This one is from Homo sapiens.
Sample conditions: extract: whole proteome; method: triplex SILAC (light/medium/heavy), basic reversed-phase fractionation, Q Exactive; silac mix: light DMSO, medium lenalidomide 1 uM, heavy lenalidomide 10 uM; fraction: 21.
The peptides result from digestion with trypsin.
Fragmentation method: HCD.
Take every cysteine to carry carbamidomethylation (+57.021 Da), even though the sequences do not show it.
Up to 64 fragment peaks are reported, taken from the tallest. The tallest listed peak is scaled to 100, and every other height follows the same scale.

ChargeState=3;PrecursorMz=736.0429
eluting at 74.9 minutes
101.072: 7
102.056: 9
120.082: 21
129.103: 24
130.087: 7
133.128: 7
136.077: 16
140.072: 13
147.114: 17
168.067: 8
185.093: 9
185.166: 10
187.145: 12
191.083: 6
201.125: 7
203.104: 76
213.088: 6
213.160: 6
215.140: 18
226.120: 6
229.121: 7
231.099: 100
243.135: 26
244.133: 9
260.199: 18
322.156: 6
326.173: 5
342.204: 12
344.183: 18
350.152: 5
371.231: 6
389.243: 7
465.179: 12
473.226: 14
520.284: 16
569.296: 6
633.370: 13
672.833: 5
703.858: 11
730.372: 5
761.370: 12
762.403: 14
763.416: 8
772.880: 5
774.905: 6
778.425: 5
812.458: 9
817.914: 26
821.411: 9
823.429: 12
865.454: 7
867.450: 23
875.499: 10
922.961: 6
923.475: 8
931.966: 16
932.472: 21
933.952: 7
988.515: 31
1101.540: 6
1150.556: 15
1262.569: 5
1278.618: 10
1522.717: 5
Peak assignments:
m/z 147.114: y1+ +K
m/z 260.199: y2+ +I
m/z 389.243: y3+ +E
m/z 520.284: y4+ +M
m/z 633.370: y5+ +I
m/z 762.403: y6+ +E
m/z 875.499: y7+ +L
m/z 1150.556: y9+ +CD
m/z 1278.618: y10+ +Q
m/z 703.858: y11++ +K
m/z 761.370: y12++ +D
m/z 817.914: y13++ +L
m/z 867.450: y14++ +V
m/z 931.966: y15++ +E
m/z 988.515: y16++ +L
m/z 231.099: b2+ +TE
m/z 344.183: b3+ +L
m/z 473.226: b4+ +E
m/z 129.103: y1-H2O+
m/z 130.087: y1-NH3+
m/z 371.231: y3-H2O+
m/z 922.961: y15-H2O++
m/z 213.088: b2-H2O+
m/z 326.173: b3-H2O+
m/z 203.104: a2+
m/z 730.372: precursor-NH3+++
m/z 185.166: internal VL-CO
m/z 201.125: internal EV-CO
m/z 213.160: internal VL
m/z 215.140: internal EL-CO
m/z 229.121: internal EV
m/z 243.135: internal EL
m/z 244.133: internal DK
m/z 342.204: internal LEV
m/z 101.072: Q immonium
m/z 102.056: E immonium
m/z 932.472: y15++ M+1
Likeliest peptide: TELEVLDKQCDLEIMEIK 0.99
PTMs: only the fixed ones; Mass error: +7.2 ppm; Cleavages seen: 15 of 17; Precursor neutral mass: 2205.107 Da